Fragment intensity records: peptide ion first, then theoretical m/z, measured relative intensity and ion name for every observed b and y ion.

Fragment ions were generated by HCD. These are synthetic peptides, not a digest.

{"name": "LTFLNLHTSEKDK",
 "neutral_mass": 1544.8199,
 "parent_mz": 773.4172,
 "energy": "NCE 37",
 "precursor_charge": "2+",
 "mz": [147.113, 215.139, 262.140, 362.207, 390.235, 422.712, 475.292, 519.277, 536.275, 589.334, 592.817, 606.309, 666.351, 700.364, 702.419, 707.357, 716.875, 839.477, 844.416, 940.525, 957.500, 1071.543, 1184.627, 1331.695, 1432.743],
 "intensity": [48, 69, 69, 24, 33, 10, 8, 18, 11, 13, 12, 53, 18, 4, 5, 90, 8, 5, 100, 8, 41, 59, 30, 17, 4],
 "ann": ["y1", "b2", "y2", "b3", "y3", "y7(2+)", "b4", "y4", "y9(2+)", "b5", "y10(2+)", "y5", "y11(2+)", "b12(2+)", "b6", "y6", "y12(2+)", "b7", "y7", "b8", "y8", "y9", "y10", "y11", "y12"]}

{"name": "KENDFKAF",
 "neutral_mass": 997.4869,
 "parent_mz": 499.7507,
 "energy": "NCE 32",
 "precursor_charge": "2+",
 "mz": [166.086, 237.123, 258.145, 365.218, 372.188, 381.693, 417.211, 487.215, 512.287, 627.314, 634.283, 741.357, 762.378, 833.415, 870.399],
 "intensity": [100, 70, 10, 26, 8, 6, 48, 48, 18, 4, 58, 18, 52, 12, 20],
 "ann": ["y1", "y2", "b2", "y3", "b3", "b6(2+)", "b7(2+)", "b4", "y4", "y5", "b5", "y6", "b6", "b7", "y7"]}

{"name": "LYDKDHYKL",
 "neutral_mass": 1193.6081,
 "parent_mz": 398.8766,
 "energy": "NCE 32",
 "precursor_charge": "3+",
 "mz": [132.102, 260.197, 277.155, 402.224, 423.260, 459.738, 468.217, 532.264, 541.269, 560.319, 675.346, 803.441, 918.468],
 "intensity": [63, 100, 12, 35, 33, 58, 38, 23, 50, 45, 45, 38, 52],
 "ann": ["y1", "y2", "b2", "y6(2+)", "y3", "y7(2+)", "b7(2+)", "b8(2+)", "y8(2+)", "y4", "y5", "y6", "y7"]}

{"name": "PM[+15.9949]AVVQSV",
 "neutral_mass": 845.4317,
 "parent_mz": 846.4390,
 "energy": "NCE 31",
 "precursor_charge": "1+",
 "mz": [245.095, 316.133, 333.177, 415.201, 432.245, 514.269, 602.351, 642.328, 729.360],
 "intensity": [44, 77, 5, 100, 3, 31, 1, 11, 4],
 "ann": ["b2", "b3", "y3", "b4", "y4", "b5", "y6", "b6", "b7"]}

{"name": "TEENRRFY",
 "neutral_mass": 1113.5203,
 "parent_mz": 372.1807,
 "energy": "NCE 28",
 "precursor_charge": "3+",
 "mz": [182.081, 231.098, 378.201, 442.722, 467.230, 485.251, 507.244],
 "intensity": [3, 3, 11, 48, 2, 1, 100],
 "ann": ["y1", "b2", "y5(2+)", "y6(2+)", "b7(2+)", "y3", "y7(2+)"]}

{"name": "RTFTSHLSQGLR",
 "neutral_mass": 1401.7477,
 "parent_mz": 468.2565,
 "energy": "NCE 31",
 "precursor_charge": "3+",
 "mz": [175.119, 258.156, 345.224, 365.685, 405.224, 405.733, 422.227, 449.249, 465.743, 473.283, 506.272, 529.773, 558.283, 560.315, 573.307, 593.304, 614.825, 623.831, 673.399, 730.363, 810.458, 897.490],
 "intensity": [18, 1, 10, 46, 3, 8, 9, 3, 13, 23, 7, 2, 8, 100, 2, 63, 2, 2, 54, 31, 4, 2],
 "ann": ["y1", "b2", "y3", "b6(2+)", "b3", "y7(2+)", "b7(2+)", "y8(2+)", "b8(2+)", "y4", "b4", "b9(2+)", "b10(2+)", "y5", "y10(2+)", "b5", "b11(2+)", "y11(2+)", "y6", "b6", "y7", "y8"]}

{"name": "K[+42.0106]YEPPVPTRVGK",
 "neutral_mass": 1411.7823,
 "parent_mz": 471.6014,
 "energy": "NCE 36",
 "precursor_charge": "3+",
 "mz": [147.113, 329.206, 334.176, 427.266, 459.304, 463.219, 475.793, 560.271, 560.352, 657.404, 756.473, 853.525],
 "intensity": [3, 13, 32, 2, 2, 27, 6, 36, 8, 100, 4, 8],
 "ann": ["y1", "y6(2+)", "b2", "y8(2+)", "y4", "b3", "y9(2+)", "b4", "y5", "y6", "y7", "y8"]}

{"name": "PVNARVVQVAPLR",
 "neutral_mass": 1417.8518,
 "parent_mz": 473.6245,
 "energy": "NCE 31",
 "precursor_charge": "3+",
 "mz": [175.119, 197.128, 269.658, 288.203, 311.171, 319.193, 368.727, 385.256, 432.756, 456.293, 482.290, 519.333, 554.851, 555.361, 611.873, 661.407, 683.420, 736.446, 782.488, 864.505, 881.557],
 "intensity": [12, 9, 2, 1, 2, 3, 2, 11, 9, 9, 3, 1, 6, 14, 100, 54, 5, 2, 2, 4, 2],
 "ann": ["y1", "b2", "b5(2+)", "y2", "b3", "b6(2+)", "b7(2+)", "y3", "b8(2+)", "y4", "b9(2+)", "y9(2+)", "y10(2+)", "y5", "y11(2+)", "y12(2+)", "y6", "b7", "y7", "b8", "y8"]}

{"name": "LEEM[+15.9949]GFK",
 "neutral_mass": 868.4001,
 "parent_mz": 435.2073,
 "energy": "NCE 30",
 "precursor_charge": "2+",
 "mz": [147.113, 243.134, 294.181, 351.203, 372.177, 498.238, 627.281, 756.323],
 "intensity": [22, 32, 7, 23, 2, 20, 81, 100],
 "ann": ["y1", "b2", "y2", "y3", "b3", "y4", "y5", "y6"]}